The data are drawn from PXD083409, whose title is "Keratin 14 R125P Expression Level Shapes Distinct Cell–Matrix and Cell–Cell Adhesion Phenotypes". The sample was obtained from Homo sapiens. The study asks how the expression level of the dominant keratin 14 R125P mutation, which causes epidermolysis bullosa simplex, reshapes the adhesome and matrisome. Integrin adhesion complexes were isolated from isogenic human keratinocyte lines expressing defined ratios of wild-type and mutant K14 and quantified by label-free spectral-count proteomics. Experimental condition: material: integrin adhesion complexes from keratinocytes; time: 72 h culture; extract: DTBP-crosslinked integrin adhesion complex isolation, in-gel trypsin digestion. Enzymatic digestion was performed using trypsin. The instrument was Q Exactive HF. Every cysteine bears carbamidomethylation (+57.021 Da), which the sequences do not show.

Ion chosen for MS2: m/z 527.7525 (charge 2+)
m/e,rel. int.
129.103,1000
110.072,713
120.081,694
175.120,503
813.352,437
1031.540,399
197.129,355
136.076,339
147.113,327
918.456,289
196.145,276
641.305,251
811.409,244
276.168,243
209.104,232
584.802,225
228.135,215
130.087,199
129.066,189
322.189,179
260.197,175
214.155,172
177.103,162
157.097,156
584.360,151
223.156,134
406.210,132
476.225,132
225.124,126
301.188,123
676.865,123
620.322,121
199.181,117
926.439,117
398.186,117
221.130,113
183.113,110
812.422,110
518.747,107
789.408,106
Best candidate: QLGDFW(+31.99)TR (prob. 90%)
Modifications: dioxidation on W6
Precursor error: +2.4 ppm
Intensity explained: 28%
Bonds covered: 5 of 7
Protein's organism: Homo sapiens
Peak labels: 120.081 [immonium F], 175.120 [y(1)], 813.352 [y(6)], 641.305 [y(4)], 276.168 [y(2)], 214.155 [a(2)], 476.225 [y(3)-H2O], 225.124 [b(2)-NH3], 926.439 [y(7)], 518.747 [parent-H2O++]